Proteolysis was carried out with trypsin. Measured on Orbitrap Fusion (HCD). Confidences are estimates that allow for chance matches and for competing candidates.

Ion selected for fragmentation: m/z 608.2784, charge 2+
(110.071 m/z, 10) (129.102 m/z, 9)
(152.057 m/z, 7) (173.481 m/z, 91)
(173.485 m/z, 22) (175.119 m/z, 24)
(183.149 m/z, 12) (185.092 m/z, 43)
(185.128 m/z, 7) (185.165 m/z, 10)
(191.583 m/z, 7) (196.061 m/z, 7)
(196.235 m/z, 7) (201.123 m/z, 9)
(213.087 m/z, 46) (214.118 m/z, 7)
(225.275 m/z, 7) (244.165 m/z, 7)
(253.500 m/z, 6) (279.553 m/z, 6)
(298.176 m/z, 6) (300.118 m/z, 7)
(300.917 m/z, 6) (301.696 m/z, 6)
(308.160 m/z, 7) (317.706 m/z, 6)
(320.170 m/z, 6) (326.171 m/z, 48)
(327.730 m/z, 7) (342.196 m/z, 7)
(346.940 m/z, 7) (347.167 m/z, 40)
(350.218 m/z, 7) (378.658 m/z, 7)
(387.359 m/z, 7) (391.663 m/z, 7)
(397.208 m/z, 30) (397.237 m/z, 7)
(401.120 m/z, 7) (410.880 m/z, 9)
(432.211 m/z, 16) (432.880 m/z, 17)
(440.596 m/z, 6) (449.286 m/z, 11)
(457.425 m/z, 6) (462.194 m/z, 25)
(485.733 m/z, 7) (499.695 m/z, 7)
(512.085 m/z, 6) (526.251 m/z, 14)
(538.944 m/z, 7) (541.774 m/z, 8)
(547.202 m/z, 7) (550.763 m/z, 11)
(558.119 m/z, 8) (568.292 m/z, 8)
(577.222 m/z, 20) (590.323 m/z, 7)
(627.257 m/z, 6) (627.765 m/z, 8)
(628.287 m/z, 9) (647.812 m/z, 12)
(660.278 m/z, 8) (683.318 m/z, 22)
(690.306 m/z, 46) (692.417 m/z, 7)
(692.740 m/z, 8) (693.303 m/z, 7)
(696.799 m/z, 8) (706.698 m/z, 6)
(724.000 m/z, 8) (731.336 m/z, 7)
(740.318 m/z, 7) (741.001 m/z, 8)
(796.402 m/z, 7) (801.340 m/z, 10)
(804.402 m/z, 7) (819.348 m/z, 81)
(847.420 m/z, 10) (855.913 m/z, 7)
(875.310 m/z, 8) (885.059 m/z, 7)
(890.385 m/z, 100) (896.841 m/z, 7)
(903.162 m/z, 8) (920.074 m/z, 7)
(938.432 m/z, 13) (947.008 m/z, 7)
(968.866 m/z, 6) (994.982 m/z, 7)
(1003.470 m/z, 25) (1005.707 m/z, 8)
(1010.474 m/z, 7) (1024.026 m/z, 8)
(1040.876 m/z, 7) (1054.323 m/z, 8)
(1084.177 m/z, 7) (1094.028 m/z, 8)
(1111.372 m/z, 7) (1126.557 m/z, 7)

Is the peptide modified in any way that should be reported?
None.

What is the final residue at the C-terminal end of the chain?
Arginine (R).

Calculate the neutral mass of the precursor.
Taking the proton mass 1.00728 off the m/z and then multiplying by 2 gives 1214.542 Da.

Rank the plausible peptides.
DPLAEIDDGDR - firm, 99%

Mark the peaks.
175.119,y1
347.167,y3
462.194,y4
577.222,y5
690.306,y6
819.348,y7
890.385,y8
1003.470,y9
550.763,y10²⁺
213.087,b2
326.171,b3
397.208,b4
526.251,b5
801.340,y7-H2O
308.160,b3-H2O
185.092,a2
298.176,a3
185.128,LA internal

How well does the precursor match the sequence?
The calculated m/z comes out at 608.2780, for an error of +0.6 ppm.

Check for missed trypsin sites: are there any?
No site was missed.

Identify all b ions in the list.
b2, b3, b4 and b5.